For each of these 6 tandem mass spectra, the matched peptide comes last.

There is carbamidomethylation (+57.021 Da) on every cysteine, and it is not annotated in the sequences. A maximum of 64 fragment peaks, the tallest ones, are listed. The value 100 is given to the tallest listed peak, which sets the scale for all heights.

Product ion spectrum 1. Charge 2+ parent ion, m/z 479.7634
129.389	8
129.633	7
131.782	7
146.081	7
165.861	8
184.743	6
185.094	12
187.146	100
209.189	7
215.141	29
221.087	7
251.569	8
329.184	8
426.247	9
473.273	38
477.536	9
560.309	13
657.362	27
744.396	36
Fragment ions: a2+ (187.146), y5+ (473.273), y8+ (744.396), b2+ (215.141), y7+ (657.362), y6+ (560.309), int. SP (185.094), y7++ (329.184)
Peptide: TLSPSPAASK (good)
Elemental formula: C41H71N11O15
Protein match: Uncharacterized abhydrolase domain-containing protein DDB_G0269086-like (LOC113499605, A0A7E5W617)
Location: 379-388

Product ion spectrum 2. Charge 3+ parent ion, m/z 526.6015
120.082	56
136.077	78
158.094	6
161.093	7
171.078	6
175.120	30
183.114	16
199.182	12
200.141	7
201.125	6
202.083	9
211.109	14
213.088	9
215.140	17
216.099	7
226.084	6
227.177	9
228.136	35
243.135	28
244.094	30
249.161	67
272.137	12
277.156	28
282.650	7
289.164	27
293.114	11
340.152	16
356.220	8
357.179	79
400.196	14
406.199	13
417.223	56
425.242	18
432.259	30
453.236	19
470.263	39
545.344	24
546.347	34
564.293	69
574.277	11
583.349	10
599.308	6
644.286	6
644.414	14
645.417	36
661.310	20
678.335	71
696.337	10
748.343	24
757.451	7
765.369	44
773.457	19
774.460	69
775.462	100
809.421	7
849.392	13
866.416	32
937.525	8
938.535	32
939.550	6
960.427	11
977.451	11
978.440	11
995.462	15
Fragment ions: b3+ (357.179), y5+ (678.335), y4+ (564.293), immonium F (120.082), y3+ (417.223), y6+ (765.369), b4+ (470.263), b2+ (228.136), y7+ (866.416), int. NE (244.094), y1+ (175.120), int. EL (243.135), y2+ (289.164), y6-NH3+ (748.343), y5-NH3+ (661.310), b4-NH3+ (453.236), int. EL-CO (215.140), b3-NH3+ (340.152), y8+ (995.462), y3-NH3+ (400.196), b2-NH3+ (211.109), y7-NH3+ (849.392), int. LL-CO (199.182), y2-NH3+ (272.137), y8-NH3+ (978.440), y8-H2O+ (977.451), b5+ (583.349), int. SN (202.083), int. LL (227.177), int. ELL (356.220), int. NE-CO (216.099), y4++ (282.650), a2+ (200.141), int. NE-H2O (226.084), y1-NH3+ (158.094)
Peptide: LNELLETSNFQNR (firm)
Elemental formula: C67H108N20O24
Protein match: Proteasome activator complex subunit 3 isoform X1 (LOC113498463, A0A7E5W0X8)
Location: 40-52

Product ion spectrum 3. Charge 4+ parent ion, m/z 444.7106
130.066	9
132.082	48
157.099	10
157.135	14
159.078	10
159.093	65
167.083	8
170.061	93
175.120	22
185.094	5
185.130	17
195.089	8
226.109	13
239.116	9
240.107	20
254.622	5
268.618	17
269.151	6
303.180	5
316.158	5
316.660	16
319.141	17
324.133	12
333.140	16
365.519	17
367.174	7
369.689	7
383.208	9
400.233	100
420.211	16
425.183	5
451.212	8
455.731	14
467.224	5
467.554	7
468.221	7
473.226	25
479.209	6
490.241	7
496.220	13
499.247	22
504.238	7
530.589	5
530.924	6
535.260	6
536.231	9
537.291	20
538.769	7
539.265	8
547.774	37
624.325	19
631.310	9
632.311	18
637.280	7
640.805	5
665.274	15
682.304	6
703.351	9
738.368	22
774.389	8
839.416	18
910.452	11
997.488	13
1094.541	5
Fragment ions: y3+ (400.233), immonium W (159.093), y10++ (547.774), y13+++ (473.226), y1+ (175.120), y6+ (738.368), y9++ (499.247), y4+ (537.291), y5+ (624.325), y7+ (839.416), y10+++ (365.519), y7++ (420.211), y8++ (455.731), y9+ (997.488), int. HGE (324.133), y8+ (910.452), int. SA (159.078), int. PS-CO (157.099), int. TH (239.116), y3-NH3+ (383.208), int. HG (195.089), y10-NH3++ (539.265), int. PS-H2O (167.083), y10-H2O++ (538.769), y6++ (369.689), int. ATHG (367.174), y9-H2O++ (490.241), y15+++ iso1 (530.924), y4++ (269.151), b6+ (682.304), y10+ (1094.541), y15+++ (530.589), int. PS (185.094), int. THGE (425.183), y2+ (303.180), y12++ (640.805)
Peptide: WATHGEPSATNSHPQR (firm)
Elemental formula: C75H110N26O25
Protein match: glutamine--fructose-6-phosphate transaminase (isomerizing) (LOC113492741, A0A7E5VD55)
Location: 90-105

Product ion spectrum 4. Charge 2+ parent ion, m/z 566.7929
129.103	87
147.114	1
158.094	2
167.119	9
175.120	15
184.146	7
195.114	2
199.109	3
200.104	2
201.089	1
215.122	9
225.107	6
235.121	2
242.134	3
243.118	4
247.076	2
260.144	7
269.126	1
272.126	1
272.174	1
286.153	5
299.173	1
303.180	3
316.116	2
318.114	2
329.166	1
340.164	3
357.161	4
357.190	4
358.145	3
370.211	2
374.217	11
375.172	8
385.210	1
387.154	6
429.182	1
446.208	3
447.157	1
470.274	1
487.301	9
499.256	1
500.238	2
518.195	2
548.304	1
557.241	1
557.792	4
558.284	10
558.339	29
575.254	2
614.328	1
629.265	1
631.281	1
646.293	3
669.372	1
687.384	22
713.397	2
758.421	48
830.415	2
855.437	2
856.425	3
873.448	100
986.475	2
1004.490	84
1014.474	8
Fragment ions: y8+ (873.448), y9+ (1004.490), y7+ (758.421), y5+ (558.339), y6+ (687.384), y1+ (175.120), y3+ (374.217), parent-NH3++ (558.284), y4+ (487.301), b3+ (375.172), b2+ (260.144), int. DAEA (387.154), y2-NH3+ (286.153), y3-NH3+ (357.190), b3-H2O+ (357.161), b2-NH3+ (243.118), parent-H2O++ (557.792), y8-NH3+ (856.425), b3-NH3+ (358.145), b6+ (646.293), y2+ (303.180), b4+ (446.208), b2-H2O+ (242.134), int. AQ (200.104), y9-H2O+ (986.475), y8-H2O+ (855.437), b5+ (575.254), int. MDA (318.114), int. DAE (316.116), int. MD (247.076), b8+ (830.415), y1-NH3+ (158.094), int. AEA (272.126), y6-H2O+ (669.372), int. AE (201.089), b5-H2O+ (557.241), b4-NH3+ (429.182), int. AEAI (385.210), int. MDAE (447.157), b6-NH3+ (629.265), y4-NH3+ (470.274)
Peptide: KMDAEAIAQR (firm)
Elemental formula: C46H81N15O16S
Protein match: Eukaryotic translation initiation factor 3 subunit A (LOC113502878, A0A7E5WI27)
Location: 667-676

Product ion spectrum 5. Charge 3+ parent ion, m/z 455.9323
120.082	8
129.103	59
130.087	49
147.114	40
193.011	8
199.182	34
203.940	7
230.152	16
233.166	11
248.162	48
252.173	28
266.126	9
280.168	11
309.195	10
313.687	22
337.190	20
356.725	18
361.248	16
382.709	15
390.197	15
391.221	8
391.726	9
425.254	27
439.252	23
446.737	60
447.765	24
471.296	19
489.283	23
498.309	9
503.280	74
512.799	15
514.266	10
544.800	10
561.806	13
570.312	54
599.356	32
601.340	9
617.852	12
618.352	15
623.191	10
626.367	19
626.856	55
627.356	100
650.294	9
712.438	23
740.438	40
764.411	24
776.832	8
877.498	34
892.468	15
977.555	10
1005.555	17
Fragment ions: b5+ (627.356), b8++ (503.280), y1-H2O+ (129.103), y10++ (626.856), y9++ (570.312), y1-NH3+ (130.087), y2+ (248.162), b6+ (740.438), y1+ (147.114), b7+ (877.498), a2+ (199.182), a5+ (599.356), b7++ (439.252), a6+ (712.438), y5++ (313.687), y4-H2O+ (471.296), y5+ (626.367), b8+ (1005.555), y3+ (361.248), y2-H2O+ (230.152), y10-NH3++ (618.352), y8++ (512.799), y9-NH3++ (561.806), y10-H2O++ (617.852), int. LDRE (514.266), a8+ (977.555), b10-H2O++ (601.340), b4+ (498.309), int. HQ (266.126)
Peptide: LLDREIHQLTK (firm)
Elemental formula: C60H104N18O18
Protein match: Zinc finger SWIM domain-containing protein 8-like (LOC113500792, A0A7E5WA18)
Location: 796-806

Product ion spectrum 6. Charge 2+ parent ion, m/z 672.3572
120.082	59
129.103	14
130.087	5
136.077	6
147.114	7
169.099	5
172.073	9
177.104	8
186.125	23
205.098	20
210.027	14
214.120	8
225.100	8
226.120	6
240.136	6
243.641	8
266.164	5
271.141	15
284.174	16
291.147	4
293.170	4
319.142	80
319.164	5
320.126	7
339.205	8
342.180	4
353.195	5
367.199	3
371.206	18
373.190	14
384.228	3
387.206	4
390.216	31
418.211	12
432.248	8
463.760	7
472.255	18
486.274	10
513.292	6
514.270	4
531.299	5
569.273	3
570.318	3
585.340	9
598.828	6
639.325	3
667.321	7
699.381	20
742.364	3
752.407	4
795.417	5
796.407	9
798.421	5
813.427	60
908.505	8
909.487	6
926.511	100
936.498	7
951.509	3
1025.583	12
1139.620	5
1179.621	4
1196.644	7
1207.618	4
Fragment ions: y8+ (926.511), b3+ (319.142), y7+ (813.427), immonium F (120.082), a4+ (390.216), int. NV-CO (186.125), b2+ (205.098), y6+ (699.381), y3+ (371.206), y4+ (472.255), y2+ (284.174), int. GNV (271.141), y1-H2O+ (129.103), y9+ (1025.583), b4+ (418.211), y5+ (585.340), int. GN (172.073), y7-NH3+ (796.407), y8-H2O+ (908.505), int. NV (214.120), a2+ (177.104), int. SH (225.100), y11+ (1196.644), y1+ (147.114), y8++ (463.760), y8-NH3+ (909.487), y11++ (598.828), y9++ (513.292), y2-H2O+ (266.164), y7-H2O+ (795.417), y10+ (1139.620), y1-NH3+ (130.087), y3-H2O+ (353.195), b5+ (531.299), a3+ (291.147), int. LNN (342.180), b5-NH3+ (514.270), y11-NH3+ (1179.621), int. GNVL (384.228), b7-NH3+ (742.364), y10++ (570.318)
Peptide: FGNVLNNLTSHK (firm)
Elemental formula: C59H94N18O18
Protein match: Xaa-Pro aminopeptidase 3 (LOC113494580, A0A7E5VKQ5)
Location: 189-200

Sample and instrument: Organism(s): Trichoplusia ni. Experimental condition: strain: High Five cells; material: purified recombinant human UBR4/KCMF1/CALM1 complex with copurified insect proteins; extract: HisTrap affinity and size-exclusion purification. The proteins had been digested by trypsin. Instrument: Orbitrap Exploris 480 (fragmentation by HCD).